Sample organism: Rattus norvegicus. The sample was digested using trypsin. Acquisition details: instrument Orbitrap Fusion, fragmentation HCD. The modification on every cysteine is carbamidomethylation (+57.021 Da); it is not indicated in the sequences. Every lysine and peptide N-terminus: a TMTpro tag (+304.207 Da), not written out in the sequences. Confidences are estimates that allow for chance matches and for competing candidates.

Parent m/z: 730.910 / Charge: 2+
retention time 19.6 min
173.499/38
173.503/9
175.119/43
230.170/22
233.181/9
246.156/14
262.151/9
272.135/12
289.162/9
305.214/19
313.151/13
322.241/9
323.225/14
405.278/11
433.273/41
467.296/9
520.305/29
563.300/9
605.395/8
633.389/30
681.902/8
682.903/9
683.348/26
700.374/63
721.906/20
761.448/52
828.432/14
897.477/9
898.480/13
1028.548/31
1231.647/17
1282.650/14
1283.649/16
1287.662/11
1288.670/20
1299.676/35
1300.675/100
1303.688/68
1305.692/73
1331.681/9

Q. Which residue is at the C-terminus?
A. That is arginine (R).

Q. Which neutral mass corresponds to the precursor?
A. The expression (m/z − 1.00728) × 2 evaluates to 1459.805 Da.

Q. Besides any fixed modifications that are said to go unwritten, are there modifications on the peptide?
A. No, none.

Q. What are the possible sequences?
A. QSIQPGSAVNR - 99%

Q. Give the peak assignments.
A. y1+ (175.119), y2+ (289.162), y7+ (700.374), y8+ (828.432), y10+ (1028.548), b1+ (433.273), b2+ (520.305), b3+ (633.389), b4+ (761.448), y2-NH3+ (272.135), y7-NH3+ (683.348), a1+ (405.278), a3+ (605.395), precursor-H2O++ (721.906), internal PGSA (313.151), cleaved tag (305.214)

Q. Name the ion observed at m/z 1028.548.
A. Ion y10+ is the peak at m/z 1028.548: the last 10 residues (SIQPGSAVNR), charge 1+.

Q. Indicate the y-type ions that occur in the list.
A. y1, y2, y7, y8 and y10.

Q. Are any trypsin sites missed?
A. The peptide contains none.